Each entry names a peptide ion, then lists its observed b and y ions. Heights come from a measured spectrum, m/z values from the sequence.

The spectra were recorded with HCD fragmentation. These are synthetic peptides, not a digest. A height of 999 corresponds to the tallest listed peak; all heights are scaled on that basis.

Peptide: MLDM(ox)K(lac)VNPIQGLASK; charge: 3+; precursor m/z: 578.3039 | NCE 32
147.113: 273 y1
234.145: 114 y2
245.132: 112 b2
305.182: 95 y3
354.159: 133 b5^2
358.719: 10 y7^2
360.159: 124 b3
407.245: 304 y8^2
418.266: 64 y4
460.714: 66 b7^2
475.287: 225 y5
507.194: 64 b4
509.241: 69 b8^2
603.346: 999 y6
707.310: 151 b5
716.430: 115 y7
750.383: 38 b13^2
806.379: 108 b6
813.483: 226 y8
920.422: 187 b7
927.526: 97 y9
1026.594: 15 y10

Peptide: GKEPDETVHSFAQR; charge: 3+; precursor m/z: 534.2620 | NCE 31
175.119: 706 y1
186.124: 999 b2
303.178: 126 y2
315.166: 456 b3
373.191: 401 y6^2
374.215: 177 y3
412.219: 64 b4
422.725: 15 y7^2
473.249: 45 y8^2
497.235: 147 b9^2
521.283: 128 y4
537.770: 56 y9^2
540.751: 25 b10^2
595.283: 167 y10^2
608.315: 480 y5
643.810: 960 y11^2
708.331: 186 y12^2
745.374: 594 y6
757.336: 23 b7
772.379: 26 y13^2
844.442: 83 y7
856.405: 99 b8
945.490: 73 y8
1074.533: 7 y9
1080.496: 6 b10
1189.560: 43 y10

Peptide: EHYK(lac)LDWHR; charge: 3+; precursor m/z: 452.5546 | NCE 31
134.058: 4 b2^2
156.593: 69 y2^2
175.119: 999 y1
249.632: 288 y3^2
267.109: 239 b2
307.146: 154 y4^2
312.178: 360 y2
363.688: 39 y5^2
372.190: 4 b5^2
429.703: 13 b6^2
430.172: 140 b3
463.746: 82 y6^2
498.257: 424 y3
545.277: 269 y7^2
613.284: 450 y4
613.807: 28 y8^2
726.368: 166 y5
858.399: 60 b6
926.484: 28 y6